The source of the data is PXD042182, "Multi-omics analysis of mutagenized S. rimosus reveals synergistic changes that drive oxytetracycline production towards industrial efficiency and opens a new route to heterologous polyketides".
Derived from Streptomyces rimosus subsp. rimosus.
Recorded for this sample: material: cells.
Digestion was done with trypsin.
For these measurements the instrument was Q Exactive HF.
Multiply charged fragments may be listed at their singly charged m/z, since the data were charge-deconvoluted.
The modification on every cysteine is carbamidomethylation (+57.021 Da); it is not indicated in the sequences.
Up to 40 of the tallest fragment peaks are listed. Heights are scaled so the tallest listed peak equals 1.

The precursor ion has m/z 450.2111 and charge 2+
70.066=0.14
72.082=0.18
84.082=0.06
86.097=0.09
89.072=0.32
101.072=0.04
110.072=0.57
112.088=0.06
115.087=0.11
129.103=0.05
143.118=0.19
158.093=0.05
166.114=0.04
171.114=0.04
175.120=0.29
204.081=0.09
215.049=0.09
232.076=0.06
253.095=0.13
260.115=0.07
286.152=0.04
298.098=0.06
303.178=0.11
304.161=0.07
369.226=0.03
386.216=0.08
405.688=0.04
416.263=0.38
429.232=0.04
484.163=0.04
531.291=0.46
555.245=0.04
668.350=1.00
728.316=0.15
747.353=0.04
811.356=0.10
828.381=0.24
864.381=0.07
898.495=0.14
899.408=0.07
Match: ACHDLGAR
Reliability: 99%
PTMs: only the fixed ones
Elemental formula: C35H58N14O12S
Calculated mass: 898.4079 Da
Precursor error: -0.3 ppm
Intensity explained: 69%
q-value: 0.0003
Source protein: Metal-dependent hydrolase (SRIMR7_06975, A0ABY3YVN9)
Protein positions: 294-301
Peak labels:
  86.097 immonium L/I
  110.072 immonium H
  112.088 immonium R-NH3
  143.118 int. LG-CO
  158.093 y1-NH3
  171.114 int. LG
  175.120 y1
  204.081 a2
  232.076 b2
  253.095 int. HD
  286.152 y3-NH3
  298.098 int. CH
  303.178 y3
  405.688 y7-H2O²⁺
  416.263 y4
  484.163 b4
  531.291 y5
  668.350 y6
  811.356 y7-NH3
  828.381 y7